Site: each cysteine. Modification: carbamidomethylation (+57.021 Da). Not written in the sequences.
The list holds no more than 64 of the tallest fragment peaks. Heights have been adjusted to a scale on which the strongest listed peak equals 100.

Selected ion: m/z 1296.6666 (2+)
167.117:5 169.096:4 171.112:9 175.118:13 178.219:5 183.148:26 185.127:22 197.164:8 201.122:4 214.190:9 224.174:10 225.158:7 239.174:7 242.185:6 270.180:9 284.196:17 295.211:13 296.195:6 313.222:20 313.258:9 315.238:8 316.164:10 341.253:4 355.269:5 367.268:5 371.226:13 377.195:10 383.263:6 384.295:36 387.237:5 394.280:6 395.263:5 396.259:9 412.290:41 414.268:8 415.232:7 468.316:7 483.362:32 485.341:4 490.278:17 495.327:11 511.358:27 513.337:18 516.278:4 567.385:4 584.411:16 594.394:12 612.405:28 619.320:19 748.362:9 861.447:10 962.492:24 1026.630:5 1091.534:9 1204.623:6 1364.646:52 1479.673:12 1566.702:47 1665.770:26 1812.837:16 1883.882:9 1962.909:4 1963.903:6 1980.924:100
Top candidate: KLAVVTPAFVSDCLETLEEIAMR
Confidence: firm, 99%
Elemental formula: C114H190N28O36S2 | Precursor error: -5.9 ppm | Share of listed intensity explained: 84% | Backbone bonds with an ion: 20 of 22 | From protein: Ferrochelatase (hemH, A5FLE0) | Measured neutral mass: 2591.319 Da | Residues the ladder does not order: K1-L2, A21-M22
Peak annotations: 175.118 is y1+; 377.195 is y3+; 490.278 is y4+; 619.320 is y5+; 748.362 is y6+; 861.447 is y7+; 962.492 is y8+; 1091.534 is y9+; 1204.623 is y10+; 1364.646 is y11+; 1479.673 is y12+; 1566.702 is y13+; 1665.770 is y14+; 1812.837 is y15+; 1883.882 is y16+; 1980.924 is y17+; 242.185 is b2+; 313.222 is b3+; 412.290 is b4+; 511.358 is b5+; 612.405 is b6+; 1026.630 is b10+; 1962.909 is y17-H2O+; 1963.903 is y17-NH3+; 224.174 is b2-H2O+; 225.158 is b2-NH3+; 295.211 is b3-H2O+; 296.195 is b3-NH3+; 394.280 is b4-H2O+; 395.263 is b4-NH3+; 594.394 is b6-H2O+; 214.190 is a2+; 384.295 is a4+; 483.362 is a5+; 584.411 is a6+; 169.096 is PA internal; 171.112 is AV internal; 185.127 is LA internal; 201.122 is VT internal; 270.180 is AVV internal; 284.196 is LAV internal; 316.164 is PAF internal; 371.226 is AVVT internal; 383.263 is LAVV internal; 415.232 is PAFV internal

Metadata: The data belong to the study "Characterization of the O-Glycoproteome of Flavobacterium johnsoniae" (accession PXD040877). Organism: Flavobacterium johnsoniae UW101. Sample conditions: strain: UW101; material: soluble fraction; extract: SDS-PAGE gel bands, trypsin digest. Enzyme used for proteolysis: trypsin. Recorded on Orbitrap Fusion Lumos.